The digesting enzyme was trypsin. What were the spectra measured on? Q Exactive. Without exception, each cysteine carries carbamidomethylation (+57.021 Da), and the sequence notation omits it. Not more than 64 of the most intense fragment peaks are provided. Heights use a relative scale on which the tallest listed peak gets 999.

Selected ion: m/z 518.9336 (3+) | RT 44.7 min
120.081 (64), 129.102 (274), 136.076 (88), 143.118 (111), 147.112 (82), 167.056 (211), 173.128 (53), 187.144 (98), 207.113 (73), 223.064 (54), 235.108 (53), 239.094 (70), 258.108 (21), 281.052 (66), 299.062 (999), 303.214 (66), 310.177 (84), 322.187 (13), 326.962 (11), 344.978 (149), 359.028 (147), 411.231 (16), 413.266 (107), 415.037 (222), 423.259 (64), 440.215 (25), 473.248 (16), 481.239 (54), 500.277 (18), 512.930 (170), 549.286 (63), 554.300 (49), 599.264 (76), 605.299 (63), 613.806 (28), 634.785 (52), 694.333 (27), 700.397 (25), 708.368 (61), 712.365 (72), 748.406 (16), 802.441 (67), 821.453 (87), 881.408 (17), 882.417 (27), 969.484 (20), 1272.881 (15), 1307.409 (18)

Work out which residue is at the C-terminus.
K, that is, lysine.

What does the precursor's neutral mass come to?
Taking the proton mass 1.00728 off the m/z and then multiplying by 3 gives 1553.779 Da.

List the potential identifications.
QSIEKEQSAMLYK
ID confidence: 99%
Could also be: n/a

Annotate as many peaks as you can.
- 147.112: y1
- 310.177: y2
- 423.259: y3
- 554.300: y4
- 712.365: y6
- 549.286: y9 2+
- 613.806: y10 2+
- 129.102: y1-H2O
- 605.299: y10-NH3 2+
- 440.215: b4-H2O
- 512.930: precursor-H2O 3+
- 136.076: imm. Y

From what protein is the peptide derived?
UDP-glucuronosyltransferase (ugt-61, O16276), residues 84 to 96.

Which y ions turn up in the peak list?
y1, y2, y3, y4, y6, y9 and y10.

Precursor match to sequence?
Using the theoretical m/z of 518.9326, one obtains an error of +1.9 ppm.

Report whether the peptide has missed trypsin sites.
1 missed, following K5.